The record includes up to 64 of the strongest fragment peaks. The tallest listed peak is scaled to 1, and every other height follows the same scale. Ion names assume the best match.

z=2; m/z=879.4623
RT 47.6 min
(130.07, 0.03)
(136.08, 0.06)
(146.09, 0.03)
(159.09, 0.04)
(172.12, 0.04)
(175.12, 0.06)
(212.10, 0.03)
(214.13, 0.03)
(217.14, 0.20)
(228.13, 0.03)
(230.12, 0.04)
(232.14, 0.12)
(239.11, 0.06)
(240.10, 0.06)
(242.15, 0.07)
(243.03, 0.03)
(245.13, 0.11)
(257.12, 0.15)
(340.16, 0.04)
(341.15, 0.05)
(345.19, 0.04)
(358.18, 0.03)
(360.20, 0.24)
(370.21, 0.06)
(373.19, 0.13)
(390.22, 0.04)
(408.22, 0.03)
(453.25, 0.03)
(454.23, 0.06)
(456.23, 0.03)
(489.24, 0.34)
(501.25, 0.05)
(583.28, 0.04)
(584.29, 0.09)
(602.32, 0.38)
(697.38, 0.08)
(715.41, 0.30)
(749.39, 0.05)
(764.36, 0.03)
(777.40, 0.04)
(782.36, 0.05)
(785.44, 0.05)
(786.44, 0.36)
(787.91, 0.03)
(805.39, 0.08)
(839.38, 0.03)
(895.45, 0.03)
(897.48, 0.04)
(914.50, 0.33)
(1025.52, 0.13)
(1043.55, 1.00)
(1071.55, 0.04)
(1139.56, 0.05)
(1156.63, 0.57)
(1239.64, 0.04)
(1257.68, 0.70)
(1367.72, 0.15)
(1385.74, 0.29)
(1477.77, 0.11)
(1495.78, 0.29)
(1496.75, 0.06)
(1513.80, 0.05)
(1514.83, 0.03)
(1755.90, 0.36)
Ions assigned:
175.12,y1 +R
232.14,y2 +G
360.20,y3 +Q
489.24,y4 +E
602.32,y5 +L
715.41,y6 +L
786.44,y7 +A
914.50,y8 +Q
1043.55,y9 +E
1156.63,y10 +I
1257.68,y11 +T
1385.74,y12 +Q
1513.80,y13 +Q
245.13,b2 +ML
373.19,b3 +Q
501.25,b4 +Q
897.48,y8-17
1367.72,y12-18
1495.78,y13-18
1496.75,y13-17
584.29,b5-18
697.38,b6-18
1139.56,b10-17
217.14,a2
345.19,a3
212.10,QT-18 internal
230.12,QT internal
242.15,LQ internal
257.12,QQ internal
370.21,LQQ internal
Peptide candidates:
- MLQQTIEQALLEQGR	secure
PTMs: none
Mass error: -2.3 ppm
Explained intensity: 77%
Precursor neutral mass: 1756.910 Da
Stretches of unproven order: M1-L2

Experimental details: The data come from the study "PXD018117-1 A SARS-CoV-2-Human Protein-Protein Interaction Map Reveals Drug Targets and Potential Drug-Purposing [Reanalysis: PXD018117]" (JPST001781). Digestion protease: trypsin. Measured on Q Exactive Plus.